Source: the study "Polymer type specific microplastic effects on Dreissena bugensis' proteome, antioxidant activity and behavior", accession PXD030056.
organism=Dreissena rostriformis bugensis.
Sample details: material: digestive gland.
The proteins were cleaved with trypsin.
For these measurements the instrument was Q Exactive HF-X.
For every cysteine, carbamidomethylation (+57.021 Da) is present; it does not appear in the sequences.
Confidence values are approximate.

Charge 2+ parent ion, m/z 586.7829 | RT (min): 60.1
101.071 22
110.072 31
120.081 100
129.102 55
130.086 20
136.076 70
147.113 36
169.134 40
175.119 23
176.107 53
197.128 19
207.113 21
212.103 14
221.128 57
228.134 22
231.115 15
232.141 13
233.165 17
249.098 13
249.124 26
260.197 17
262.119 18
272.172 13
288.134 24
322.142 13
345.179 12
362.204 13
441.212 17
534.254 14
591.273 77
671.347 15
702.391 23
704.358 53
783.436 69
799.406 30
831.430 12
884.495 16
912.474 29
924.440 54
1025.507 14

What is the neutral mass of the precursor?
Result 1171.551 Da; calc: (m/z − 1.00728) × 2.

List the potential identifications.
FTGYLGGDQSK - 0.99

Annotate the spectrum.
101.071 -> imm Q; 120.081 -> imm F; 129.102 -> y1-H2O; 130.086 -> y1-NH3; 136.076 -> imm Y; 147.113 -> y1; 221.128 -> a2; 228.134 -> int LGG; 231.115 -> b2-H2O; 249.124 -> b2; 288.134 -> b3-H2O; 322.142 -> int TGY; 345.179 -> y3-NH3; 362.204 -> y3; 534.254 -> y5; 591.273 -> y6; 704.358 -> y7; 924.440 -> y9

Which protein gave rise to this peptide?
S-formylglutathione hydrolase (DPMN_143380, A0A9D4JJM2, Dreissena polymorpha), residues 218 to 228 (not unique: other genes encoding it, 2).

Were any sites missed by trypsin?
No missed sites.

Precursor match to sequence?
m/z calculated: 586.7828. Resulting error: +0.3 ppm.

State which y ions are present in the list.
y1, y3, y5, y6, y7 and y9.